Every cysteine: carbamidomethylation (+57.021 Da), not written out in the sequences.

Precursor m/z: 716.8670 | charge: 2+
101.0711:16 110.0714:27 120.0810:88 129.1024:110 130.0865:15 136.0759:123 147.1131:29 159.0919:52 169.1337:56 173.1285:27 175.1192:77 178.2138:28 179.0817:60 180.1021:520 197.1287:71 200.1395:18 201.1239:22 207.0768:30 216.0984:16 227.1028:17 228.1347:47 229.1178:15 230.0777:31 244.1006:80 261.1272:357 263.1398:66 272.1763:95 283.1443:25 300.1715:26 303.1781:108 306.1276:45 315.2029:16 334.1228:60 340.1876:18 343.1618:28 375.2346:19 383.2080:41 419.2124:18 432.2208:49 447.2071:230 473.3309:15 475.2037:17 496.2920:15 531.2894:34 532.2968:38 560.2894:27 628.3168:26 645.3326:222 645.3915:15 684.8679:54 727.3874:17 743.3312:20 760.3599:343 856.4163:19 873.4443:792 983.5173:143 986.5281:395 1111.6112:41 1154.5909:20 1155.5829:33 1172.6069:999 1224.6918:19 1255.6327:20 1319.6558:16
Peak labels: {"imm(W)": 159.0919, "y(1)": 175.1192, "b(2)-64": 197.1287, "internal LD-28": 201.1239, "internal LD": 229.1178, "internal DN": 230.0777, "b(2)": 261.1272, "internal WI-28": 272.1763, "internal WI": 300.1715, "y(3)": 303.1781, "internal M[Oxidation]W-28": 306.1276, "internal M[Oxidation]W": 334.1228, "internal LDN": 343.1618, "b(3)-64": 383.2080, "a(3)": 419.2124, "y(4)": 432.2208, "b(3)": 447.2071, "b(4)-64": 496.2920, "y(5)": 531.2894, "a(4)": 532.2968, "b(4)": 560.2894, "y(6)": 645.3326, "precursor-64^2": 684.8679, "y(7)-17": 743.3312, "y(7)": 760.3599, "y(8)-17": 856.4163, "y(8)": 873.4443, "y(9)": 986.5281, "y(10)-18": 1154.5909, "y(10)-17": 1155.5829, "y(10)": 1172.6069, "y(11)-64": 1255.6327}
Candidates:
#1 IM[Oxidation]WILDNVEGAR, very high, 99%
Elemental formula: C63H101N17O19S; Theoretical neutral mass: 1431.7180 Da; Measured neutral mass: 1431.719 Da; Residues whose order the peaks leave open: I1-M2, G10-A11

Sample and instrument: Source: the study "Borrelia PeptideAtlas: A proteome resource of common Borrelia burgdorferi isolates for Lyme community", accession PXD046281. In terms of species, the sample is from Borreliella burgdorferi.